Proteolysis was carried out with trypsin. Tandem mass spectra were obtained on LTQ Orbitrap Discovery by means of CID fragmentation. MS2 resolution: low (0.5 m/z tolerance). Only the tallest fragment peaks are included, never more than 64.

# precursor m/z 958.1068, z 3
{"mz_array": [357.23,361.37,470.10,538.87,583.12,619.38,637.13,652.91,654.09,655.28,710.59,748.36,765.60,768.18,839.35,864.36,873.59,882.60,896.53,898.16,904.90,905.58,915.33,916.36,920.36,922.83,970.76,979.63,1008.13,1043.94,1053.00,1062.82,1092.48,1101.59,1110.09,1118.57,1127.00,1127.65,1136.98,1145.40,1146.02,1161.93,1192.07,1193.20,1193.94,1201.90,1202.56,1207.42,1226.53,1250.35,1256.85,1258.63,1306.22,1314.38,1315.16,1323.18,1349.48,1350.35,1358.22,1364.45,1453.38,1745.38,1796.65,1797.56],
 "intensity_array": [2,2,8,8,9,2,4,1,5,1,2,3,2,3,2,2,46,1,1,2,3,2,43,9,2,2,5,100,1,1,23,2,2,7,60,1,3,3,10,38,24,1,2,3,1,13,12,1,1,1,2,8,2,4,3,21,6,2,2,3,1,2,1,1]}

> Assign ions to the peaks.
748.36: y(6) | 920.36: y(8) | 538.87: y(9)^2 | 873.59: y(15)^2 | 979.63: y(17)^2 | 1053.00: y(18)^2 | 1110.09: y(19)^2 | 1145.40: y(20)^2 | 1201.90: y(21)^2 | 1258.63: y(22)^2 | 1323.18: y(23)^2 | 470.10: b(4) | 583.12: b(5) | 768.18: b(7) | 915.33: b(8) | 1796.65: b(16) | 916.36: b(8) iso1 | 1797.56: b(16) iso1

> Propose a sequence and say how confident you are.
[Carbamidomethyl]-VAELLANM[Oxidation]PDPTQDEVRGDEEEGER
Confidence: probable

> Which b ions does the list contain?
b4, b5, b7, b8 and b16.